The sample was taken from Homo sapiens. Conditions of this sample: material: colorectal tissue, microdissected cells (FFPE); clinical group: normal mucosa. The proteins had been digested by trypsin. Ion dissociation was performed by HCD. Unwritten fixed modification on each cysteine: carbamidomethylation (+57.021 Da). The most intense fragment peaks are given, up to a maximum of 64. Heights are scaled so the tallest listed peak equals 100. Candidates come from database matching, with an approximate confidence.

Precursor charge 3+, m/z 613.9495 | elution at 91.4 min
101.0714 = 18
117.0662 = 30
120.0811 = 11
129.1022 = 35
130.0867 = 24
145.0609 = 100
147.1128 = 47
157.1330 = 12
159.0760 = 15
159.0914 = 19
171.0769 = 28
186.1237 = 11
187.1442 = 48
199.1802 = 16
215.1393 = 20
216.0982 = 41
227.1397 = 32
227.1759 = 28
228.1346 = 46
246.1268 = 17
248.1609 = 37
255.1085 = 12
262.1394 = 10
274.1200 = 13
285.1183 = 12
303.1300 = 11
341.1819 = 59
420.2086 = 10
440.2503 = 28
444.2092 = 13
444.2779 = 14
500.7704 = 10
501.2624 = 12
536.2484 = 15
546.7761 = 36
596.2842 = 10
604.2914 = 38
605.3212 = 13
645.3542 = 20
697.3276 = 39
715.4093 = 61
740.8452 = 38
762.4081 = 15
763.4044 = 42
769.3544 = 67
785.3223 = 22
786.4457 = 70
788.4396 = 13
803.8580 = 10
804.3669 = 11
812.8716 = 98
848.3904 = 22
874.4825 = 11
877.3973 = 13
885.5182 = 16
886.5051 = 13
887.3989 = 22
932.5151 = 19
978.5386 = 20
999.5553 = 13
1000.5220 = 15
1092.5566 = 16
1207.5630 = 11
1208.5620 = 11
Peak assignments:
117.0662 a2
129.1022 y1-H2O
130.0867 y1-NH3
145.0609 b2
147.1128 y1
159.0760 internal AS
159.0914 imm W
216.0982 b3
262.1394 y2
274.1200 internal SW
285.1183 b4-H2O
303.1300 b4
420.2086 y4
501.2624 y5-H2O
546.7761 y10 2+
604.2914 y11 2+
697.3276 y12 2+
740.8452 y13 2+
762.4081 y7
769.3544 y14 2+
812.8716 y15 2+
848.3904 y16 2+
932.5151 y9
1207.5630 y11
1208.5620 y11 iso1
Possible identities:
  SGASGSWDCGLSRVGTDK (0.99)
Modifications: only the fixed ones
Elemental formula: C74H118N24O29S
Theoretical neutral mass: 1838.8217 Da
Matched intensity: 46%
Taxon: Homo sapiens
Measured neutral mass: 1838.827 Da
Residues the ladder does not order: S1-G2, G10-L11, S12-V14, G15-T16